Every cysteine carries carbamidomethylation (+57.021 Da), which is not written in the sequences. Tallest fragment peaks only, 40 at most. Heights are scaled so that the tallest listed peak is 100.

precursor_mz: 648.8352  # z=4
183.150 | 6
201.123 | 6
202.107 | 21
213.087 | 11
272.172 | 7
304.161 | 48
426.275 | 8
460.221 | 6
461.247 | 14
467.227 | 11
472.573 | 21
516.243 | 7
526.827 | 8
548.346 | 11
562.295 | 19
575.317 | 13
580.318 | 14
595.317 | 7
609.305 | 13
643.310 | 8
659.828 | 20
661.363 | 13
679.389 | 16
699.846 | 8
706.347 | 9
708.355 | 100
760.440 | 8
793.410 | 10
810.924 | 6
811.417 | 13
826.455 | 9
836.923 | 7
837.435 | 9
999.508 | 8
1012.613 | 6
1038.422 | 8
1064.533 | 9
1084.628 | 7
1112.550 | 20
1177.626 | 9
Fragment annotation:
| m/z | ion |
|---|---|
| 304.161 | y2 +ER |
| 516.243 | y4 +PD |
| 609.305 | y11²⁺ |
| 659.828 | y12²⁺ +T |
| 708.355 | y13²⁺ +P |
| 472.573 | y13³⁺ |
| 793.410 | y15²⁺ +GL |
| 836.923 | y16²⁺ +S |
| 999.508 | y19²⁺ +PDL |
| 467.227 | b4 |
| 595.317 | b5 +K |
| 1064.533 | b10 |
| 1177.626 | b11 +L |
| 699.846 | y13-NH3²⁺ |
| 213.087 | b2-H2O |
| 580.318 | b11-H2O²⁺ |
| 201.123 | internal LS |
| 460.221 | internal PTFN |
Potential peptides:
1. (+42.01)-TSVHKPDLSGLPTFNVAGGRPDER - 0.90
Molecular formula: C112H178N34O37
Precursor error: +1.0 ppm
Explained intensity: 57%
Backbone bonds with an ion: 10 of 23
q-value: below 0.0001

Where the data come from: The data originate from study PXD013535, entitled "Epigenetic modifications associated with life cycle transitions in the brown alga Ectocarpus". Taxonomy: Ectocarpus siliculosus. Sample conditions: strain: Ec32; material: histones from isolated nuclei; extract: acid-extracted histones, SDS-PAGE gel band, protease digest. Proteolytic enzyme: trypsin. Setup: Q Exactive HF-X, HCD.